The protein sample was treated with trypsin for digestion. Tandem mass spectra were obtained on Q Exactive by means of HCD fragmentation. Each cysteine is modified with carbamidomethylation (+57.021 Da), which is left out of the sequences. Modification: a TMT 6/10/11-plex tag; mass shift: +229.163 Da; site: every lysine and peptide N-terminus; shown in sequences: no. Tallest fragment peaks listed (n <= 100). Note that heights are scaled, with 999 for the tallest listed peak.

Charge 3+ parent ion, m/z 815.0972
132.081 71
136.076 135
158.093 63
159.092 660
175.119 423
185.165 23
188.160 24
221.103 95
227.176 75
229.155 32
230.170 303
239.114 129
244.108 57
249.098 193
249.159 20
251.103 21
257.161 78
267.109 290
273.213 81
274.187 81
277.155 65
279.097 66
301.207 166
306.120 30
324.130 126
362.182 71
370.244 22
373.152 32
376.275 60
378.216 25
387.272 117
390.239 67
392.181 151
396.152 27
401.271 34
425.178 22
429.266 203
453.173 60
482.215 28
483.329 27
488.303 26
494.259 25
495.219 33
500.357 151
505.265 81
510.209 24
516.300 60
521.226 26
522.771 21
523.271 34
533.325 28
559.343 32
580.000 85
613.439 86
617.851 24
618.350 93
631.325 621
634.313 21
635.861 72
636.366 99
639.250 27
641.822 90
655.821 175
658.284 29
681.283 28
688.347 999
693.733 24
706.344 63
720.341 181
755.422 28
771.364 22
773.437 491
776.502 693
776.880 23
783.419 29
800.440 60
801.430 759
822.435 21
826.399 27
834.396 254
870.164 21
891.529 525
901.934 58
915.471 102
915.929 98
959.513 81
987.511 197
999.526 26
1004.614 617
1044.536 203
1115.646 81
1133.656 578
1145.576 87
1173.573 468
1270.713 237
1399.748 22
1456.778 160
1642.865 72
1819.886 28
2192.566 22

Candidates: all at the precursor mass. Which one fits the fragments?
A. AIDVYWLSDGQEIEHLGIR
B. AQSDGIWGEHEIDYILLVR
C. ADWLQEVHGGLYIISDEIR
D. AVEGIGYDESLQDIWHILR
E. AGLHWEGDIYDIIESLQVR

B fits best.

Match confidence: firm, 99%
Assigned peaks: 688.347: b5, 801.430: b6, 776.502: y6, 159.092: Imm-W, 631.325: b4, 1004.614: y8, 1133.656: y9, 891.529: y7, 773.437: a6, 1173.573: b9, 175.119: y1, 230.170: tag ion, 267.109: int. EH, 834.396: b13++, 1270.713: y10, 429.266: b2, 1044.536: b8, 987.511: b7, 249.098: int. EH-H2O, 720.341: b11++, 655.821: b10++, 301.207: b1, 1456.778: y12, 500.357: y4, 392.181: int. IDY, 136.076: Imm-Y, 239.114: int. EH-CO, 324.130: int. GEH, 387.272: y3, 636.366: y10++ M+1, 915.929: b14++, 1145.576: a9, 613.439: y5, 959.513: a7, 274.187: y2, 273.213: a1, 505.265: int. IDYI, 1115.646: y9-H2O, 257.161: y2-NH3, 227.176: int. IL, 635.861: y10++, 1642.865: y13, 390.239: int. YIL, 279.097: int. DY, 277.155: int. YI, 158.093: y1-NH3, 516.300: b3, 453.173: int. GEHE, 244.108: int. WG, 401.271: a2, 495.219: int. HEID, 373.152: int. WGE, 306.120: int. GEH-H2O, 783.419: b6-H2O, 396.152: int. EHE, 483.329: y4-NH3, 488.303: a3, 521.226: int. EIDY, 510.209: int. WGEH, 776.880: b12++, 1399.748: y11, 370.244: y3-NH3, 251.103: int. DY-CO, 249.159: int. YI-CO